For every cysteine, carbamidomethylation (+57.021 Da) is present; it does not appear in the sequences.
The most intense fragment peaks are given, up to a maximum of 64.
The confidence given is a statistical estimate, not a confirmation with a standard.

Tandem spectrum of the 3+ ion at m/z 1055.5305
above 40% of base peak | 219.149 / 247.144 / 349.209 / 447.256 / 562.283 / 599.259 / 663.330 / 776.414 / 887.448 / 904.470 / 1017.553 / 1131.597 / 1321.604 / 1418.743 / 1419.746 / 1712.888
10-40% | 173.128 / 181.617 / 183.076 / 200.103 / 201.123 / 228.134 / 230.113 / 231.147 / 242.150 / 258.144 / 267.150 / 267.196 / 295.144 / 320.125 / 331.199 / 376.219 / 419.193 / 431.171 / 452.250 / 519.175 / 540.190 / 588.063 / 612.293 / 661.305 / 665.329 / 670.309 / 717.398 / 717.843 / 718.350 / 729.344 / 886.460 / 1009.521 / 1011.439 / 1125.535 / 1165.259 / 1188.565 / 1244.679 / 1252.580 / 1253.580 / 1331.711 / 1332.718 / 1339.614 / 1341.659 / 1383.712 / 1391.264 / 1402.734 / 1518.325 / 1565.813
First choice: VFVDGFGSSDLQSIFFSSLNIQLTDATQK
Confidence: very strong
Other candidates: n/a
Monoisotopic mass: 3163.5714 Da
Precursor error: -0.5 ppm
Backbone bonds with an ion: 18 of 28
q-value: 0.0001
Source protein: Dolichyl-diphosphooligosaccharide--protein glycosyltransferase subunit 2 (OstDelta, Q7K110)
Residues: 39-67
Species: Drosophila melanogaster
Labelled peaks: 1131.597 is y10; 663.330 is y6; 776.414 is y7; 904.470 is y8; 247.144 is b2; 1321.604 is b13-H2O; 1017.553 is y9; 219.149 is a2; 562.283 is y5; 1419.746 is y13 iso1; 447.256 is y4; 887.448 is y8-NH3; 1418.743 is y13; 1712.888 is y15; 242.150 is int LQ; 1244.679 is y11; 376.219 is y3; 1565.813 is y14; 665.329 is b6; 228.134 is int LN; 1332.718 is y12 iso1; 267.150 is int FF-CO; 886.460 is y8-H2O; 1011.439 is b10; 1331.711 is y12; 295.144 is int FF; 1253.580 is b12 iso1; 173.128 is int SI-CO; 1252.580 is b12; 1339.614 is b13; 201.123 is int SI; 230.113 is int TQ; 258.144 is y2-NH3; 419.193 is int FVDG; 320.125 is int DGF

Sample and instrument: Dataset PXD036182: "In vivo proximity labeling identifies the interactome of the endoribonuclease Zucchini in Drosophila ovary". The sample was prepared from Drosophila melanogaster. Ovaries lysed in SDS, acetone precipitated, urea denatured, reduced, alkylated, trypsin digested; biotinylated peptides enriched on streptavidin beads and eluted with acetonitrile/TFA; label-free LC-MS/MS on Orbitrap Eclipse. Conditions of this sample: material: ovary; genotype: transgenic Zucchini-TurboID; treatment: bait: Zucchini-TurboID; extract: streptavidin-enriched biotinylated peptides. Digestion enzyme: trypsin. Acquisition details: instrument Orbitrap Eclipse, fragmentation HCD.